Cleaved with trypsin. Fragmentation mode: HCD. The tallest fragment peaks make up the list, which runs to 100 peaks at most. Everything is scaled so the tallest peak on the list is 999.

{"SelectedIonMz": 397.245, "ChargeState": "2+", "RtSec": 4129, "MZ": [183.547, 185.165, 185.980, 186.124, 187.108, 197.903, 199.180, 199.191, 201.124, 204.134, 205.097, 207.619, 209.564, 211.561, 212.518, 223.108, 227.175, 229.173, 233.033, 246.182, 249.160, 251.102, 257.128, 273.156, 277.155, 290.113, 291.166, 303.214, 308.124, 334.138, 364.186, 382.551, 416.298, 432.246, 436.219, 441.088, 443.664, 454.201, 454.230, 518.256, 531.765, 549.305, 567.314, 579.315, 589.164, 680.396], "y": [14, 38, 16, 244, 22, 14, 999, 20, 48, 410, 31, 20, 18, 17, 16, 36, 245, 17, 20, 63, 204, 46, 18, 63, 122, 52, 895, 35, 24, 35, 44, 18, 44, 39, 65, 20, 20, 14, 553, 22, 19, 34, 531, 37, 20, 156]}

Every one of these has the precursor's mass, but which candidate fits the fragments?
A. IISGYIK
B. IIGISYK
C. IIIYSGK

Choose C, IIIYSGK. Matched b and y ions by option: 3 for A, 3 for B and 6 for C.

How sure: 99%
Annotation:
| m/z | ion |
|---|---|
| 204.134 | y2 |
| 291.166 | y3 |
| 454.230 | y4 |
| 567.314 | y5 |
| 680.396 | y6 |
| 227.175 | b2 |
| 186.124 | y2-18 |
| 187.108 | y2-17 |
| 273.156 | y3-18 |
| 436.219 | y4-18 |
| 549.305 | y5-18 |
| 199.180 | a2 |
| 223.108 | int YS-28 |
| 249.160 | int IY-28 |
| 251.102 | int YS |
| 277.155 | int IY |
| 290.113 | int YSG-18 |
| 308.124 | int YSG |
| 364.186 | int IYS |